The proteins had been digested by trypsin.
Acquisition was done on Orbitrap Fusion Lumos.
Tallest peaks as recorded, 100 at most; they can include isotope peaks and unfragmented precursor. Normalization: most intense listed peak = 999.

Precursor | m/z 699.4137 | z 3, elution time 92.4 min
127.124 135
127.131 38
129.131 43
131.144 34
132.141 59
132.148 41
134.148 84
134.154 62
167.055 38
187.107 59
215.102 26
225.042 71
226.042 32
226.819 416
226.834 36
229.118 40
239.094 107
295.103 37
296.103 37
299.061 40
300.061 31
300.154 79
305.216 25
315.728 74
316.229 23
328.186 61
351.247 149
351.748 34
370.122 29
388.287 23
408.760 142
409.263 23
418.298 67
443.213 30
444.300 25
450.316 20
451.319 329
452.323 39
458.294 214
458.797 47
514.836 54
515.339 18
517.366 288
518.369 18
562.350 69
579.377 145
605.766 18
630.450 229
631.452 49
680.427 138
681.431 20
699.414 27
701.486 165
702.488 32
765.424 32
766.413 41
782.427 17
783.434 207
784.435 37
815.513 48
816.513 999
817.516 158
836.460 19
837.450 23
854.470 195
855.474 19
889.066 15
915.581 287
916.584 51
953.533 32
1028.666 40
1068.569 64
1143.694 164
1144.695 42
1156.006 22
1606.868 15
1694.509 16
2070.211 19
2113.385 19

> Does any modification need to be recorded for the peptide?
Yes: a TMTpro tag on the N-terminus and a TMTpro tag on K14.

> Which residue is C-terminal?
That is lysine (K).

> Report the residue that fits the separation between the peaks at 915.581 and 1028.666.
The spacing comes out at 113.085. That corresponds to leucine or isoleucine (L/I), residue mass 113.084.

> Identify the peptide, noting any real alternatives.
1. (+304.21)-LVLADVLDVACTQK(+304.21): almost certain

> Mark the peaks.
127.124: tag reporter | 127.131: tag reporter | 129.131: tag reporter | 131.144: tag reporter | 132.141: tag reporter | 132.148: tag reporter | 134.148: tag reporter | 134.154: tag reporter | 187.107: int. DV-CO | 215.102: int. DV | 229.118: int. LD | 300.154: int. LAD | 305.216: tag ion | 328.186: int. DVL | 418.298: b1 | 443.213: int. DVLD | 451.319: y1 | 452.323: y1+i | 517.366: b2 | 518.369: b2+i | 562.350: y2-NH3 | 579.377: y2 | 630.450: b3 | 631.452: b3+i | 680.427: y3 | 681.431: y3+i | 699.414: parent(3+) | 701.486: b4 | 702.488: b4+i | 765.424: y4-H2O | 766.413: y4-NH3 | 783.434: y4 | 784.435: y4+i | 816.513: b5 | 817.516: b5+i | 836.460: y5-H2O | 837.450: y5-NH3 | 854.470: y5 | 855.474: y5+i | 915.581: b6 | 916.584: b6+i | 953.533: y6 | 1028.666: b7 | 1068.569: y7 | 1143.694: b8 | 1144.695: b8+i

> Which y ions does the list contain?
y1, y2, y3, y4, y5, y6 and y7.

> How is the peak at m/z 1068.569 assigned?
mz=1068.569; ion=y7; description=the last 7 residues (DVACTQK), charge 1+

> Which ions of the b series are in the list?
b1, b2, b3, b4, b5, b6, b7 and b8.

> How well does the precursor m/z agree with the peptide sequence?
The calculated value is m/z 699.4142, and the resulting error is -0.7 ppm.